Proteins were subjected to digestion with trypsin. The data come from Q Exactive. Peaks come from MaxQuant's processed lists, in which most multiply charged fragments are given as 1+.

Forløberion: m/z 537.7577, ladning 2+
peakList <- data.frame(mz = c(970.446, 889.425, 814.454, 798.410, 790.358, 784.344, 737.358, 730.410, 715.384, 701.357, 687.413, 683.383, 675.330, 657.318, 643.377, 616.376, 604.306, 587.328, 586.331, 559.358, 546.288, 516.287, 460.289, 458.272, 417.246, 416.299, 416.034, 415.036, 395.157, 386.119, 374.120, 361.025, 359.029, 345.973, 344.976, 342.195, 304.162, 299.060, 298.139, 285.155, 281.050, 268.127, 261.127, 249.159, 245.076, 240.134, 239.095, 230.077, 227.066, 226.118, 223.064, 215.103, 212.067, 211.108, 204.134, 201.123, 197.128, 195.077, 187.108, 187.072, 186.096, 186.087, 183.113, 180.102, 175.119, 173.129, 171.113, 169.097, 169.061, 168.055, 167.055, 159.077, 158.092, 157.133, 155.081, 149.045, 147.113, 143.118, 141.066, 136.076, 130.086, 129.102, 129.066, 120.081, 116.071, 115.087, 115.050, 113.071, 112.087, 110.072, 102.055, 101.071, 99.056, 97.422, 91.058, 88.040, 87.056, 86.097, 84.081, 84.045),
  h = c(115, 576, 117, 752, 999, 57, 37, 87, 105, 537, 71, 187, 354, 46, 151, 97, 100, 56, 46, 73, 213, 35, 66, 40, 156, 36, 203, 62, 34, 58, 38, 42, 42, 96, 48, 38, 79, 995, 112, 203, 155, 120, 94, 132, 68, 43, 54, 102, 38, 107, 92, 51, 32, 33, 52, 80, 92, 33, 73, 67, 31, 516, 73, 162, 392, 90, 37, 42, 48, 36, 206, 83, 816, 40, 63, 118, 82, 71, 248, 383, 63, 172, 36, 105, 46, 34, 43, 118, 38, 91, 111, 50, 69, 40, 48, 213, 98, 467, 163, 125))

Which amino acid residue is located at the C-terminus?
That is arginine (R).

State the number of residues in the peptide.
9 residues.

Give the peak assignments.
175.12,y1 +R
304.16,y2 +E
417.25,y3 +I
546.29,y4 +E
675.33,y5 +E
790.36,y6 +D
889.43,y7 +V
186.09,b2 +NA
285.16,b3 +V
657.32,y5-H2O
169.06,b2-NH3
268.13,b3-NH3
87.06,a1
158.09,a2
374.12,int(DEE)
84.05,E-H2O immonium
86.10,L/I immonium
88.04,D immonium
102.06,E immonium
112.09,R-NH3 immonium

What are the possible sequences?
NAVDEEIER
Conf.: 99%
Also possible: none found